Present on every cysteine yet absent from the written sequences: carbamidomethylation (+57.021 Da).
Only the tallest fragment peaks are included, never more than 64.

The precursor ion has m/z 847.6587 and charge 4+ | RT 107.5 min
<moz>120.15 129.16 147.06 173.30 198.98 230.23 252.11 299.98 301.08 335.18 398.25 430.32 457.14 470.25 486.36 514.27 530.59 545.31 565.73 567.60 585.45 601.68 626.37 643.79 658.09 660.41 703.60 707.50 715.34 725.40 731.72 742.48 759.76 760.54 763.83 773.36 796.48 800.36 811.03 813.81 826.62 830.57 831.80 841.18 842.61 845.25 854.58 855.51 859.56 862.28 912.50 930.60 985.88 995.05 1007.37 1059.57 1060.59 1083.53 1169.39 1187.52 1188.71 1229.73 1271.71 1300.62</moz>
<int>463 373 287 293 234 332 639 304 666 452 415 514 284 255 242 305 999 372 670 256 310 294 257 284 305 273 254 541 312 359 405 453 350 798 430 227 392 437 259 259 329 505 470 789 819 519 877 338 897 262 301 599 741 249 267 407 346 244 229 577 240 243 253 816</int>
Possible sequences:
1) TGVNSLMGVAPTAQDFVTQAVISDMFEDQTSK (90%)
Mods: none
Theoretical neutral mass: 3386.6010 Da
From protein: DUF305 domain-containing protein (BK022_13360, A0A1S1P4R1)
Precursor neutral mass: 3386.606 Da
Stretches of unproven order: T1-M7, P11-V17, T18-A20, S23-M25, E27-Q29, T30-S31
Marked peaks:
120.15  immonium F
129.16  y_1-H2O
147.06  y_1
230.23  a_3
335.18  y_3
703.60  b_7
707.50  y_6
760.54  b_8
845.25  b_17++
854.58  y_7
855.51  y_7 isotope
859.56  b_9
930.60  b_10
995.05  b_20++
1083.53  y_9-NH3
1187.52  y_10
1188.71  y_10 isotope
1229.73  y_22++
1300.62  y_11

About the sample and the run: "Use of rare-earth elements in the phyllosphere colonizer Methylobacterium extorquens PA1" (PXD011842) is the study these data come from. This one is from Methylorubrum extorquens PA1. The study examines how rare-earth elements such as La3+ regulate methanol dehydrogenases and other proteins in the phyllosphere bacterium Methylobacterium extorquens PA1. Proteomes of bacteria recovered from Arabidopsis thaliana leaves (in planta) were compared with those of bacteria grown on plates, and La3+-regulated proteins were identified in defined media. Recorded for this sample: strain: PA1; material: bacterial cells; setting: in planta (Arabidopsis thaliana phyllosphere). The peptides result from digestion with trypsin. The instrument in this experiment was Orbitrap Fusion; ions were fragmented by HCD. Fragment tolerance: 0.5 m/z.